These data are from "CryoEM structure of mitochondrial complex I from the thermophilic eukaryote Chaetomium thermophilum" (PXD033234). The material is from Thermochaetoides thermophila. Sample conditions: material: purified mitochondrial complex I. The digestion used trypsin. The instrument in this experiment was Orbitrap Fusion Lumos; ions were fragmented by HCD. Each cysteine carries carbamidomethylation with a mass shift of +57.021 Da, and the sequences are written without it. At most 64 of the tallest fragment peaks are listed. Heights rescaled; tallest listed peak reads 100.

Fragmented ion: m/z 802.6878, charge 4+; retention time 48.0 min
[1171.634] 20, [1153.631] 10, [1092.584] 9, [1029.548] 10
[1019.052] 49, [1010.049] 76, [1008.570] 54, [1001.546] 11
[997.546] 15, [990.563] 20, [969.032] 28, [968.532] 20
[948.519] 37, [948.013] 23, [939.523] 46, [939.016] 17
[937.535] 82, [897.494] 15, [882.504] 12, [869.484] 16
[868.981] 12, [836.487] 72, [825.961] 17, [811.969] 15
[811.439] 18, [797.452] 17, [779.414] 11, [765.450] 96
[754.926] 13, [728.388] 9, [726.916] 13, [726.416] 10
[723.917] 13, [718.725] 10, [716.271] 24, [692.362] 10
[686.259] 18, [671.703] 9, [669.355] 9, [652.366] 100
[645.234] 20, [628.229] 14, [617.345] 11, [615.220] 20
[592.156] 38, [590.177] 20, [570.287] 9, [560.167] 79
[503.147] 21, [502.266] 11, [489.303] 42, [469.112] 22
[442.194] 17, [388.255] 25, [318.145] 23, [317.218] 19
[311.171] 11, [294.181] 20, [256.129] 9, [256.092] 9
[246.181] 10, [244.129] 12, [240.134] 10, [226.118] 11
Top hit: AAPASADKVKPPVTLFGLDGTYATALYTAAVK (99%)
Formula: C148H235N35O44
Calculated mass: 3206.7227 Da
Mass error: -0.2 ppm
Protein match: ATP synthase subunit 5, mitochondrial (CTHT_0005850, G0RY90)
Location: 28-59
Taxon: Chaetomium thermophilum
Precursor neutral mass: 3206.722 Da
Termini: one end was not made by the enzyme
Order taken from the database: A1-P3, S5-K10, P11-L15, D19-G20, V31-K32
Labelled peaks: 240.134 b3, 244.129 int. DK, 246.181 y2, 256.129 int. PAS, 294.181 int. PPV, 311.171 b4, 317.218 y3, 388.255 y4, 442.194 int. PASAD, 489.303 y5, 570.287 int. PASADK, 652.366 y6, 723.917 b15(2+), 765.450 y7, 779.414 y15(2+), 797.452 b16(2+), 825.961 b17(2+), 836.487 y8, 882.504 b18(2+), 937.535 y9, 939.523 b10, 968.532 b20(2+), 969.032 b20(2+) isotope, 990.563 y10-H2O, 1008.570 y10, 1010.049 b21-H2O(2+), 1019.052 b21(2+), 1029.548 y20-NH3(2+), 1153.631 y11-H2O, 1171.634 y11